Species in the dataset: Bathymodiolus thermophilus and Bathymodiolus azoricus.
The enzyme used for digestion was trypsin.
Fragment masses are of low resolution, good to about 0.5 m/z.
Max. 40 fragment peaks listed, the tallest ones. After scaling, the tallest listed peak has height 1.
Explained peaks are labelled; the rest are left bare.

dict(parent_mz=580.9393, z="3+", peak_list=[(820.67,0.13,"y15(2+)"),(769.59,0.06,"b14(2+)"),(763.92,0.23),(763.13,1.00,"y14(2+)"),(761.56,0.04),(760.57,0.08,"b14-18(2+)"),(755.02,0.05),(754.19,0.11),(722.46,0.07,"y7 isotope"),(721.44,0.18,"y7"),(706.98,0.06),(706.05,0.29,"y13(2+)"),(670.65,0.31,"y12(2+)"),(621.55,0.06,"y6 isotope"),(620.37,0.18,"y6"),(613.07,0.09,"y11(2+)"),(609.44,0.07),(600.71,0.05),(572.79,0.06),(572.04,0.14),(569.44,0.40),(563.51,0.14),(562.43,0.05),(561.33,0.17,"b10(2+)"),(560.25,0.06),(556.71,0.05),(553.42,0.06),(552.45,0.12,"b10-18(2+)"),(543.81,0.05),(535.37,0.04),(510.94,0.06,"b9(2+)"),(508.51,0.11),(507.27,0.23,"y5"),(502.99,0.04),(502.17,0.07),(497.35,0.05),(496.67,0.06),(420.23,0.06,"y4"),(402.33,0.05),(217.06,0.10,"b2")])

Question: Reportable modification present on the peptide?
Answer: No, none.

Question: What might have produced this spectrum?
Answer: TDNADNNKFTLSTDGK
Assignment confidence: 99%
Alternatives: -